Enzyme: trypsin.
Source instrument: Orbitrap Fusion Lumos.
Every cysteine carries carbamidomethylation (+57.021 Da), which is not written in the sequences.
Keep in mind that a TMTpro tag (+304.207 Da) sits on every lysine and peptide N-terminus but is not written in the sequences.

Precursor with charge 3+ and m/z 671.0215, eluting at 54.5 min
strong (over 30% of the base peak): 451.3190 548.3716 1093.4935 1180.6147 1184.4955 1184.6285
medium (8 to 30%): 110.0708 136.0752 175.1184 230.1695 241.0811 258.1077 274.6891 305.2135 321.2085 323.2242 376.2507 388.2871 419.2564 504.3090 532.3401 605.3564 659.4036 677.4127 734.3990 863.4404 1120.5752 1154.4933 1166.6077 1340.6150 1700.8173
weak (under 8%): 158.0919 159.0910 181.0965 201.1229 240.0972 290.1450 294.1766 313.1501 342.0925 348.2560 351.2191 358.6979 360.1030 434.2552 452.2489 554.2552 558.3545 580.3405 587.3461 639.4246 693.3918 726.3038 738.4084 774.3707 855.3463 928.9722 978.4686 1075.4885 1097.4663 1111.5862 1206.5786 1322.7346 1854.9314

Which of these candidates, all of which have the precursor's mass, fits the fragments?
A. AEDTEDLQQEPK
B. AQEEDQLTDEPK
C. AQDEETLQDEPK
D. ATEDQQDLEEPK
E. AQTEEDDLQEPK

Answer: E
The counts of b and y ions that match are 6 for A, 6 for B, 7 for C, 5 for D and 12 for E.

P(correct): 99%
Ion assignments: 274.6891: y_2²⁺, 305.2135: tag ion, 342.0925: int EDD-H2O, 348.2560: a_1, 360.1030: int EDD, 376.2507: b_1, 451.3190: y_1, 504.3090: b_2, 548.3716: y_2, 587.3461: b_3-H2O, 605.3564: b_3, 659.4036: y_3-H2O, 677.4127: y_3, 734.3990: b_4, 863.4404: b_5, 978.4686: b_6, 1075.4885: b_7-H2O, 1093.4935: b_7, 1206.5786: b_8